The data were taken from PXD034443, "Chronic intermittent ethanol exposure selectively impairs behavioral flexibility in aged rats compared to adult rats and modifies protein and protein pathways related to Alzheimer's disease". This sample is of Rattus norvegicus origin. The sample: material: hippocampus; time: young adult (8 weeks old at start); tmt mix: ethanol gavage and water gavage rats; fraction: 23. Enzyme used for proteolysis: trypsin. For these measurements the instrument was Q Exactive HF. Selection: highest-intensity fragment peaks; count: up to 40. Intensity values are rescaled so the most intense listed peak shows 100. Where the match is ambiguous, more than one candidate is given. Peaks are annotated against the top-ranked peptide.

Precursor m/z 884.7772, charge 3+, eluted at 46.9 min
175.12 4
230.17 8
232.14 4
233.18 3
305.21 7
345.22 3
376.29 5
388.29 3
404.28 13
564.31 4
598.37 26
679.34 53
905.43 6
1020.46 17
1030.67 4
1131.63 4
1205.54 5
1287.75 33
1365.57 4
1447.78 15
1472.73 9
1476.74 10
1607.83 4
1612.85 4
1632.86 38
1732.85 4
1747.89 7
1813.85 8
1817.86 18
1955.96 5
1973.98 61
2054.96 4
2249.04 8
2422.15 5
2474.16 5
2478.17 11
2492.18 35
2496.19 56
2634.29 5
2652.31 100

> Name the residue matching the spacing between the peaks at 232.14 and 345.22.
They sit 113.08 apart, and that matches leucine or isoleucine (L/I) (residue mass 113.08).

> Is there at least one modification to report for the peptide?
Yes, the following: a TMTpro tag on the N-terminus, carbamidomethylation on C2, carbamidomethylation on C9, carbamidomethylation on C11 and a TMTpro tag on K12.

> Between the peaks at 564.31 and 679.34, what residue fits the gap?
Peak-to-peak difference 115.03; matches aspartate (D), residue mass 115.03.

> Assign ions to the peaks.
175.12,y(1) +R
232.14,y(2) +G
345.22,y(3) +I
598.37,y(6) +PGV
1030.67,y(7) +K(tmtpro)
1287.75,y(9) +PC(cam)
1447.78,y(10) +C(cam)
1632.86,y(12) +GQ
1747.89,y(13) +D
1973.98,y(15) +PE
2249.04,y(17) +C(cam)D
404.28,b(1) +(tmtpro)-V
564.31,b(2) +C(cam)
679.34,b(3) +D
905.43,b(5) +PE
1020.46,b(6) +D
1205.54,b(8) +GQ
1365.57,b(9) +C(cam)
2054.96,b(12) +PC(cam)K(tmtpro)
1955.96,y(15)-H2O
376.29,a(1)
2652.31,p
305.21,intact tag

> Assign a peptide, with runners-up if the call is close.
(tmtpro)-VC(cam)DPEDGQC(cam)PC(cam)K(tmtpro)PGVIGR
Certainty: 99%

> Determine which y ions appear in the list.
y1, y2, y3, y6, y7, y9, y10, y12, y13, y15 and y17.

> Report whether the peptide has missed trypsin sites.
No.

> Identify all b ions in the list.
b1, b2, b3, b5, b6, b8, b9 and b12.